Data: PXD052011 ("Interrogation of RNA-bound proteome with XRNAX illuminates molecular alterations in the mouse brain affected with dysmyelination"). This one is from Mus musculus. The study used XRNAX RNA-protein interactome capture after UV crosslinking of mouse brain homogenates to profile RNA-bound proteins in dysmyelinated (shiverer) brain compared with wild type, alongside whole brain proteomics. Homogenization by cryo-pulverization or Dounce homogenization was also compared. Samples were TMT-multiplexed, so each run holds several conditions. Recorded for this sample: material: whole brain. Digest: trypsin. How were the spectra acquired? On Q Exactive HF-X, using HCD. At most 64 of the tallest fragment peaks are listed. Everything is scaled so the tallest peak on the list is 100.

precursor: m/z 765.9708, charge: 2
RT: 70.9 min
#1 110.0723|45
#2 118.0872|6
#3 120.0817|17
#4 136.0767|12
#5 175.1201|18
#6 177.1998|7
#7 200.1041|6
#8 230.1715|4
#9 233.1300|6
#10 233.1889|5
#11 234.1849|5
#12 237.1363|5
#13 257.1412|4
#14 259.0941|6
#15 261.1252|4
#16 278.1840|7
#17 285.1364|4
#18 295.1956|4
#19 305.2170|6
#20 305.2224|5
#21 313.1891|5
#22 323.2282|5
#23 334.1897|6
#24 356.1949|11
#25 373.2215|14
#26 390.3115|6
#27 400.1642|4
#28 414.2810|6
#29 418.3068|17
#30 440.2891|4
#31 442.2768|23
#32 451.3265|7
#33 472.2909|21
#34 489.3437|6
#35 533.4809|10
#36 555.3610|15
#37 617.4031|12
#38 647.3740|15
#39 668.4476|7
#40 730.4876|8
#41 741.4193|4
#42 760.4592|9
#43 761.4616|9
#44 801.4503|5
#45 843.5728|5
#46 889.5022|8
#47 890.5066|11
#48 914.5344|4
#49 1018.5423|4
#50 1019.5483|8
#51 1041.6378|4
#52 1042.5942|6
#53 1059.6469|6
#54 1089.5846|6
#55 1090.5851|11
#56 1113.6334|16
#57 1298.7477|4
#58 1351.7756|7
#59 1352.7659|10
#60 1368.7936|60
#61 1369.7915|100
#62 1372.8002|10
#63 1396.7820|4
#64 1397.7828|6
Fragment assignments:
| m/z | ion |
|---|---|
| 175.12 | y1 +R |
| 373.22 | y3 +PT |
| 472.29 | y4 +V |
| 801.45 | y7 +LSE |
| 914.53 | y8 +L |
| 1042.59 | y9 +Q |
| 1113.63 | y10 +A |
| 418.31 | b1 +[TMTpro]-L |
| 489.34 | b2 +A |
| 617.40 | b3 +Q |
| 730.49 | b4 +L |
| 843.57 | b5 +L |
| 1059.65 | b7 +SE |
| 356.19 | y3-NH3 |
| 1041.64 | b7-H2O |
| 390.31 | a1 |
| 313.19 | internal AQL |
| 305.22 | tag ion |
Sequence: [TMTpro]-LAQLLSEVPTR
Chance of being right: 0.99
Modified residues: a TMTpro tag on the N-terminus; Formula: C62[13C]7H120N16[15N]2O20; Precursor error: +11.0 ppm; Explained intensity: 25%; Backbone bonds with an ion: 8 of 10; Order not fixed by the main ion series: S6-E7, P9-T10